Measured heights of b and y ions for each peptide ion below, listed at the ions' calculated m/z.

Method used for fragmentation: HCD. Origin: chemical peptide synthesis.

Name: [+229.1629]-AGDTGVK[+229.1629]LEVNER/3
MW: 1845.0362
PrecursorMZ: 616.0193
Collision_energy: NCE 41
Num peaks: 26
175.1190 100 y1
301.2073 23 b1
304.1616 13 y2
358.2288 11 b2
418.2045 12 y3
473.2557 93 b3
517.2729 46 y4
544.3292 96 b7 2+
558.8323 15 y7 2+
574.3034 12 b4
600.8713 37 b8 2+
608.3666 3 y8 2+
631.3249 40 b5
636.8773 13 y9 2+
646.3155 19 y5
665.3926 100 b9 2+
687.4011 86 y10 2+
714.9268 16 b10 2+
730.3933 28 b6
744.9146 4 y11 2+
759.3995 29 y6
771.9482 32 b11 2+
773.4254 24 y12 2+
836.4695 34 b12 2+
1116.6575 10 y7
1272.7473 3 y9

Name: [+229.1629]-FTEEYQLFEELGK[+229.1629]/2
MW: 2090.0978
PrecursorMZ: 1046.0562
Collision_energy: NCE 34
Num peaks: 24
376.2757 49 y1
377.2386 68 b1
433.2972 100 y2
478.2863 32 b2
546.3813 68 y3
607.3289 52 b3
675.4238 53 y4
736.3715 96 b4
804.4664 45 y5
899.4348 56 b5
951.5349 69 y6
1027.4934 82 b6
1064.6189 48 y7
1140.5775 57 b7
1192.6775 25 y8
1287.6459 27 b8
1355.7408 28 y9
1416.6885 23 b9
1484.7834 17 y10
1545.7311 18 b10
1613.8260 9 y11
1658.8151 7 b11
1714.8737 12 y12
1715.8365 12 b12

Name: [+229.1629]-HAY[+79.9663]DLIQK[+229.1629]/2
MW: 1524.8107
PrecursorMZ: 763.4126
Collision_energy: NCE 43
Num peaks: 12
367.2291 89 b1
376.2757 100 y1
438.2662 42 b2
504.3343 68 y2
617.4184 33 y3
681.2959 13 b3
730.5024 38 y4
796.3228 88 b4
845.5294 14 y5
909.4069 28 b5
1022.4910 12 b6
1159.5962 12 y7

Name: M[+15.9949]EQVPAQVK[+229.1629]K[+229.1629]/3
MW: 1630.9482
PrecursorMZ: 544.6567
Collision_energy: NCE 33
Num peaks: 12
277.0853 6 b2
367.2704 2 y2 2+
376.2757 3 y1
405.1439 15 b3
416.8047 1 y3 2+
480.8340 3 y4 2+
504.2122 4 b4
516.3525 3 y5 2+
564.8789 100 y6 2+
614.4131 13 y7 2+
678.4424 8 y8 2+
742.9637 2 y9 2+

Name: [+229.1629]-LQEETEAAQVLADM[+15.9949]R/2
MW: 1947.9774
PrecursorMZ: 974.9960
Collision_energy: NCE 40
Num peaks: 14
175.1190 68 y1
322.1544 39 y2
343.2543 100 b1
471.3128 65 b2
600.3555 58 b3
729.3980 68 b4
830.4457 39 b5
959.4883 100 b6
1030.5254 81 b7
1101.5625 71 b8
1229.6211 52 b9
1328.6896 19 b10
1441.7736 6 b11
1627.8376 6 b13

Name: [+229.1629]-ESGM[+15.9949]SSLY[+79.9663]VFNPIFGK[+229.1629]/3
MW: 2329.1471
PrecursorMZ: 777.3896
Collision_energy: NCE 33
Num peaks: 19
347.2285 2 y4 2+
359.2128 4 b1
376.2757 17 y1
395.7549 29 y5 2+
433.2972 50 y2
452.7763 6 y6 2+
580.3656 100 y3
650.3017 10 b4
693.4497 18 y4
737.3337 11 b5
790.5024 71 y5
824.3657 21 b6
904.5453 15 y6
937.4498 27 b7
1051.6138 7 y7
1180.4795 21 b8
1279.5479 16 b9
1426.6163 7 b10
1540.6592 10 b11

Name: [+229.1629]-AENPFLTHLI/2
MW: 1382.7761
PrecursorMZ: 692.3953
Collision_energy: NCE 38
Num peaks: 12
245.1860 5 y2
301.2073 68 b1
382.2449 17 y3
430.2499 18 b2
483.2926 4 y4
544.2928 100 b3
570.3060 17 b8 2+
626.8480 3 b9 2+
641.3456 13 b4
788.4140 69 b5
901.4981 56 b6
1002.5458 62 b7

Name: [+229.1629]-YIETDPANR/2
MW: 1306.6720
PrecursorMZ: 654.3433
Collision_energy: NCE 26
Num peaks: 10
175.1190 2 y1
393.2336 3 b1
457.2518 100 y4
506.3176 2 b2
635.3602 3 b3
673.3264 2 y6
802.3690 1 y7
851.4348 92 b5
915.4531 2 y8
1133.5676 2 b8

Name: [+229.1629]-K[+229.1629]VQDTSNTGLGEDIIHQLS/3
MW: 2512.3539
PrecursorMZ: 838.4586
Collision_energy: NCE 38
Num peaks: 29
106.0499 3 y1
110.0706 67 imm(H)
294.2177 3 b1 2+
343.7519 3 b2 2+
347.1925 2 y3
407.7812 6 b3 2+
465.2946 45 b4 2+
484.2514 14 y4
515.8185 7 b5 2+
559.3345 8 b6 2+
587.4281 9 b1
616.3560 24 b7 2+
666.8798 21 b8 2+
686.4965 4 b2
695.3906 59 b9 2+
751.9326 28 b10 2+
780.4433 16 b11 2+
814.5551 2 b3
825.4465 2 y7
844.9646 15 b12 2+
902.4781 100 b13 2+
929.5820 9 b4
959.0201 17 b14 2+
1015.5621 5 b15 2+
1030.6298 2 b5
1117.6617 2 b6
1231.7047 4 b7
1332.7523 2 b8
1389.7738 2 b9